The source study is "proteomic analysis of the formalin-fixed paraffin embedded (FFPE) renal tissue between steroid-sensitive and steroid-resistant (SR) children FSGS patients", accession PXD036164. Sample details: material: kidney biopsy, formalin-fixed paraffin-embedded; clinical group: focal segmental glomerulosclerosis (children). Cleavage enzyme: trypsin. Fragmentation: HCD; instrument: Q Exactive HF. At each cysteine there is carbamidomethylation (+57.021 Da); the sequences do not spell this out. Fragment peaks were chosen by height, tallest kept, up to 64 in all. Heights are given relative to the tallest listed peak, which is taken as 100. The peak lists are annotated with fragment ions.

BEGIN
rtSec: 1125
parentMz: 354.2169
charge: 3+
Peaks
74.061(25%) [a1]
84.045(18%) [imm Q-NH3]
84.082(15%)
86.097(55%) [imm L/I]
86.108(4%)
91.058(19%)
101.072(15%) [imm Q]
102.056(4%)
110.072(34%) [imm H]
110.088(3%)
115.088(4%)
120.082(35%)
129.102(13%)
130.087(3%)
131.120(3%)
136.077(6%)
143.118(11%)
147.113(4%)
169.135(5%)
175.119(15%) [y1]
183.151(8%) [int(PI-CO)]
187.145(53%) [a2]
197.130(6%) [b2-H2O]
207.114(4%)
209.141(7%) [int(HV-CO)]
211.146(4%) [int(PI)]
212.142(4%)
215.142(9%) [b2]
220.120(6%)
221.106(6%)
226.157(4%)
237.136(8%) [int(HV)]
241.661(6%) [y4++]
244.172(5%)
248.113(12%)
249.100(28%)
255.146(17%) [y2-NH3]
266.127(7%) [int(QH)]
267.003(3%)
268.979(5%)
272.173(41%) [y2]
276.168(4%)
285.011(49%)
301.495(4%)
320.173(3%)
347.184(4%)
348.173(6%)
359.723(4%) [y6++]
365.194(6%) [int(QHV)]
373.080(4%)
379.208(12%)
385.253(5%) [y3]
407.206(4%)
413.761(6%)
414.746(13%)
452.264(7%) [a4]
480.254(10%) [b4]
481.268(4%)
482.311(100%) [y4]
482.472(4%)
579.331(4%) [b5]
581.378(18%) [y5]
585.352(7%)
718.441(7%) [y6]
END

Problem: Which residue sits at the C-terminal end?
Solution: That is arginine (R).

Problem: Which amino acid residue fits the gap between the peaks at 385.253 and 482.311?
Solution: Observed 97.058, residue mass 97.053, matched to proline (P).

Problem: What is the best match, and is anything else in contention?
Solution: TLQHVPIPR [confident, 99%]